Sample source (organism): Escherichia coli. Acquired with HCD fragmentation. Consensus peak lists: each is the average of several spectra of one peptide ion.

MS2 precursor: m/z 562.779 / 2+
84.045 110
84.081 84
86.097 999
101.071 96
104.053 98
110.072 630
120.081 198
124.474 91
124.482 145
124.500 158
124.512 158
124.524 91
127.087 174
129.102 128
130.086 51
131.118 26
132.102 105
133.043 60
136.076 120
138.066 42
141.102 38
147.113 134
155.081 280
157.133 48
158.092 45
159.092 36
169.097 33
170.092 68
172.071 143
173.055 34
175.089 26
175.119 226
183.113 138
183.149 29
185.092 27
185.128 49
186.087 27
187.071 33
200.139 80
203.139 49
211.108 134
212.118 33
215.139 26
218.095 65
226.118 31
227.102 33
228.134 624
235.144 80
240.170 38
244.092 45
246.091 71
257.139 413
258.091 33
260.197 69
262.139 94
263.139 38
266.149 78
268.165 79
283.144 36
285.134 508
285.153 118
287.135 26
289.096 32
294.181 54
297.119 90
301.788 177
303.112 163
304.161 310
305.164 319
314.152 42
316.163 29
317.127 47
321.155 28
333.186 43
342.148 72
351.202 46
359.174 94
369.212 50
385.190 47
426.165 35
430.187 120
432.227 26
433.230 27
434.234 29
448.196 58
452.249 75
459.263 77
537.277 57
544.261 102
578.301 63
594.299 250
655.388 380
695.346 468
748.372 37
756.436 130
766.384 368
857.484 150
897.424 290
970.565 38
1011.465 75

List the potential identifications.
INMATGGFGTR (99%)

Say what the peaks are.
| m/z | ion |
|---|---|
| 86.097 | imm. L/I |
| 104.053 | imm. M |
| 120.081 | imm. F |
| 158.092 | y1-NH3 |
| 175.119 | y1 |
| 200.139 | a2 |
| 211.108 | b2-NH3 |
| 228.134 | b2 |
| 287.135 | int. ATGG |
| 316.163 | y3-NH3 |
| 317.127 | int. NMA |
| 333.186 | y3 |
| 342.148 | b3-NH3 |
| 359.174 | b3 |
| 537.277 | y5 |
| 594.299 | y6 |
| 695.346 | y7 |
| 748.372 | y8-H2O |
| 766.384 | y8 |
| 897.424 | y9 |
| 1011.465 | y10 |

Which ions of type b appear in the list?
b2 and b3.

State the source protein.
Lipid kinase YegS (yegS, P76407), residues 136 to 146.

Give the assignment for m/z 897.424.
For m/z 897.424, the assignment is y9: the last 9 residues (MATGGFGTR), charge 1+.